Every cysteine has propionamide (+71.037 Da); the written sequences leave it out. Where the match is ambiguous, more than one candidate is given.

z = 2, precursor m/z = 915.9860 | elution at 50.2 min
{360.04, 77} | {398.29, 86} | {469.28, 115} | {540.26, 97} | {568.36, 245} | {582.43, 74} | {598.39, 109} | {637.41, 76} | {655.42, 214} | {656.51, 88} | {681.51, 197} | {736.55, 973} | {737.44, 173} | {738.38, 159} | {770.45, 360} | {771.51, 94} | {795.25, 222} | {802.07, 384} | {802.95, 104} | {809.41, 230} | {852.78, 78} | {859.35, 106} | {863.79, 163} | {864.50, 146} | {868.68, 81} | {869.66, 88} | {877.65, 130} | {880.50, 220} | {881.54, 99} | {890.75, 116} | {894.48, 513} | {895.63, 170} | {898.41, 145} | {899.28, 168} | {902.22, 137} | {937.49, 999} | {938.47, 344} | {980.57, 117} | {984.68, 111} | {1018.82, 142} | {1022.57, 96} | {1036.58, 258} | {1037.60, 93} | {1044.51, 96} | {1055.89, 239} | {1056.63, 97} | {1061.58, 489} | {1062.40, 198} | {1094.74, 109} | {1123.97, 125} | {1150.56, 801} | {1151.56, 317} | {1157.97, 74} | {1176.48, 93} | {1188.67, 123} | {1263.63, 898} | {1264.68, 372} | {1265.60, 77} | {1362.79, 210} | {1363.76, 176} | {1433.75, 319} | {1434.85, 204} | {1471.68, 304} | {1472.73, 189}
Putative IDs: {"LAGGVAVINVGAATETEMK": "99%"}
Mods: none
Molecular formula: C78H135N21O27S
Mass error: +1.0 ppm
Matched intensity: 51%
Cleavages seen: 10 of 18
Residues whose order the peaks leave open: L1-V5, E15-K19
Fragment matches:
{360.04, 77} <none> | {398.29, 86} <b_5+> | {469.28, 115} <b_6+> | {540.26, 97} <none> | {568.36, 245} <b_7+> | {582.43, 74} <none> | {598.39, 109} <none> | {637.41, 76} <y_5+> | {655.42, 214} <none> | {656.51, 88} <none> | {681.51, 197} <b_8+> | {736.55, 973} <none> | {737.44, 173} <none> | {738.38, 159} <y_6+> | {770.45, 360} <none> | {771.51, 94} <none> | {795.25, 222} <none> | {802.07, 384} <none> | {802.95, 104} <none> | {809.41, 230} <y_7+> | {852.78, 78} <none> | {859.35, 106} <none> | {863.79, 163} <none> | {864.50, 146} <none> | {868.68, 81} <none> | {869.66, 88} <none> | {877.65, 130} <none> | {880.50, 220} <y_8+> | {881.54, 99} <y_8+ iso1> | {890.75, 116} <none> | {894.48, 513} <b_10+> | {895.63, 170} <b_10+ iso1> | {898.41, 145} <none> | {899.28, 168} <none> | {902.22, 137} <none> | {937.49, 999} <y_9+> | {938.47, 344} <y_9+ iso1> | {980.57, 117} <none> | {984.68, 111} <none> | {1018.82, 142} <none> | {1022.57, 96} <b_12+> | {1036.58, 258} <y_10+> | {1037.60, 93} <y_10+ iso1> | {1044.51, 96} <none> | {1055.89, 239} <none> | {1056.63, 97} <none> | {1061.58, 489} <none> | {1062.40, 198} <none> | {1094.74, 109} <none> | {1123.97, 125} <none> | {1150.56, 801} <y_11+> | {1151.56, 317} <y_11+ iso1> | {1157.97, 74} <none> | {1176.48, 93} <none> | {1188.67, 123} <none> | {1263.63, 898} <y_12+> | {1264.68, 372} <y_12+ iso1> | {1265.60, 77} <none> | {1362.79, 210} <y_13+> | {1363.76, 176} <y_13+ iso1> | {1433.75, 319} <y_14+> | {1434.85, 204} <y_14+ iso1> | {1471.68, 304} <none> | {1472.73, 189} <none>

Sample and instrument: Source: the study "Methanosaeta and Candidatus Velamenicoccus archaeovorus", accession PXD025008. Recorded for this sample: run type: fraction series; organism: Methanosaeta and Candidatus Velamenicoccus archaeovorus (enrichment culture); material: cells; medium: methanogenic medium with limonene as carbon source; extract: 10 000 S pellet (10kS cells); fraction: gel slice 02. Enzyme used for proteolysis: trypsin. Data were collected with CID fragmentation on LTQ Orbitrap Velos. Expect fragment mass errors of up to 0.5 m/z.